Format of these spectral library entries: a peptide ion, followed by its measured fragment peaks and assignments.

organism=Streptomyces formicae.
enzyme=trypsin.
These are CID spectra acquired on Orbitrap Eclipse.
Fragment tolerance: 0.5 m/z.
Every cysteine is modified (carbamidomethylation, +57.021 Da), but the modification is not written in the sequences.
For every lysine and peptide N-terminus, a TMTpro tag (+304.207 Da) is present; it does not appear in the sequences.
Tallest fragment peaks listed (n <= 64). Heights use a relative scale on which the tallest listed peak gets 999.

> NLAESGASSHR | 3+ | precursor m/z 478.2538
258.62	117	?
279.07	19	?
288.09	15	?
294.14	74	y2-H2O
302.17	78	?
329.11	25	?
351.16	55	y7^2
351.62	17	?
366.60	36	?
367.15	23	?
375.57	48	?
399.21	33	y3
401.28	44	?
406.75	51	?
410.11	20	?
415.09	35	?
415.72	128	y8^2
418.20	31	?
419.23	369	b1
424.18	999	?
424.65	69	?
429.25	18	?
429.69	92	b6-H2O^2
430.23	23	?
452.17	26	?
459.95	24	?
460.35	27	?
466.46	56	?
466.97	22	?
469.31	52	?
472.22	72	?
486.14	76	y4
508.25	49	?
516.30	13	?
532.36	138	b2
533.37	20	b2 isotope
553.36	21	?
557.29	26	y5
558.05	13	?
559.37	40	?
586.31	66	b3-NH3
587.35	553	?
587.95	22	?
594.32	16	?
602.72	24	?
603.35	126	b3
604.40	15	b3 isotope
614.27	82	y6
615.31	20	y6 isotope
630.41	51	?
631.05	37	?
638.74	32	?
639.39	309	?
639.92	291	?
653.41	126	?
691.33	25	?
701.27	81	y7
702.36	23	y7 isotope
732.40	67	b4
733.47	23	b4 isotope
750.50	174	?
830.39	74	y8
847.51	188	?
848.40	17	?
How sure: near certain, 99%